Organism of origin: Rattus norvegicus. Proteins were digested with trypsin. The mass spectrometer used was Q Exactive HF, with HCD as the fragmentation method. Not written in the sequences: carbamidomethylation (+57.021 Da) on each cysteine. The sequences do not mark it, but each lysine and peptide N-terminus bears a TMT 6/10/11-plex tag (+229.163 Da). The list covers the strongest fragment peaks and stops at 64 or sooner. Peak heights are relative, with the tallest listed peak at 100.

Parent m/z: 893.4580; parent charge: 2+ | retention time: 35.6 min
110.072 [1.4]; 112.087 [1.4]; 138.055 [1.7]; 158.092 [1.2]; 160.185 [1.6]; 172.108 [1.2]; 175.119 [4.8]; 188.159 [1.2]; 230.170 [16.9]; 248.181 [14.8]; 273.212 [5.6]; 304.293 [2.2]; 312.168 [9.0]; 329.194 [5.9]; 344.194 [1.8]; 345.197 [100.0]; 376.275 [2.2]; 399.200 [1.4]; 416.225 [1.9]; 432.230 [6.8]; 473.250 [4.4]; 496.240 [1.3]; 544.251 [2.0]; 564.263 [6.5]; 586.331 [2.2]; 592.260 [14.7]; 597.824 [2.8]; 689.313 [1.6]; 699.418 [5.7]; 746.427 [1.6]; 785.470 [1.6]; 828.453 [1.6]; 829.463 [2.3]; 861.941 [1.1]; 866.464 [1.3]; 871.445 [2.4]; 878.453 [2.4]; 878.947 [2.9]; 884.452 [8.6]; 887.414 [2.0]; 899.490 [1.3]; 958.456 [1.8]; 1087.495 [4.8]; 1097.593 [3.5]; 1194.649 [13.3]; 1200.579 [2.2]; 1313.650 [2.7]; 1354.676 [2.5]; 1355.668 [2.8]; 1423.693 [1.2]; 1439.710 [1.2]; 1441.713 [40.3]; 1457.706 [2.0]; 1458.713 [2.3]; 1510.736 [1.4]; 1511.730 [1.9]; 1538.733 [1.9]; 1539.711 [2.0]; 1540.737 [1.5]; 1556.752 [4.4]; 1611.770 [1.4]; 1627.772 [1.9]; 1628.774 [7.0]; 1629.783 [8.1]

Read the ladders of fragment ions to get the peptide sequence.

The precursor sits at m/z 893.4580 with charge 2+, so the neutral mass is 1784.901 Da.

The y ions, taken from the C-terminus, build up from water plus a proton (19.018):
y1 175.119: +156.101 = R
y3 329.194: +154.075 = a gap, perhaps G + P
y4 416.225: +87.031 = S
y5 473.250: +57.025 = G
y6 586.331: +113.081 = L/I
y7 699.418: +113.087 = L/I
y8 828.453: +129.035 = E
y9 899.490: +71.037 = A
y11 1097.593: +198.103 = a gap, perhaps P + T
y12 1194.649: +97.056 = P
y13 1354.676: +160.027 = C(+57.02)
y14 1441.713: +87.037 = S
Remaining mass between the last y ion and MH+: 344.20 = a gap consistent with D, after taking off the terminal +229.16

From the N-terminus, the b series, with one proton (1.007) as its origin:
b1 345.197: +344.190 = a gap consistent with D, after taking off the terminal +229.16
b2 432.230: +87.033 = S
b3 592.260: +160.030 = C(+57.02)
b4 689.313: +97.053 = P
b6 887.414: +198.101 = a gap, perhaps P + T
b7 958.456: +71.042 = A
b8 1087.495: +129.039 = E
b9 1200.579: +113.084 = L/I
b10 1313.650: +113.071 = L/I
b12 1457.706: +144.056 = a gap, perhaps G + S
What is left from the last b ion to MH+ less water: 310.19 = a stretch of undetermined residues

Sequence with mass gaps: {344.190}SCP{198.101}AELLGS{154.075}R. Read L as L or I.

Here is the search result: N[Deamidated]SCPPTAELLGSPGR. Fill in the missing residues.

344.190 = [TMT6plex]-N[Deamidated] (calculated 344.190)
198.101 = PT (calculated 198.100)
154.075 = PG (calculated 154.074)
Its calculated mass is 1784.893 Da, and the precursor gives 1784.901.

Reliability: very high, 99%
Fragment matches: {"y1": 175.119, "y3": 329.194, "y4": 416.225, "y5": 473.250, "y6": 586.331, "y7": 699.418, "y8": 828.453, "y9": 899.490, "y11": 1097.593, "y12": 1194.649, "y12^2": 597.824, "y13": 1354.676, "y14": 1441.713, "b1": 345.197, "b2": 432.230, "b3": 592.260, "b4": 689.313, "b6": 887.414, "b7": 958.456, "b8": 1087.495, "b9": 1200.579, "b10": 1313.650, "b12": 1457.706, "y1-17": 158.092, "y3-17": 312.168, "y4-17": 399.200, "y14-18": 1423.693, "b12-18": 1439.710, "a3": 564.263, "prec-18^2": 884.452, "internal PPTAE": 496.240, "immonium R-17": 112.087, "intact tag": 230.170, "y13 13C": 1355.668, "b12 13C": 1458.713}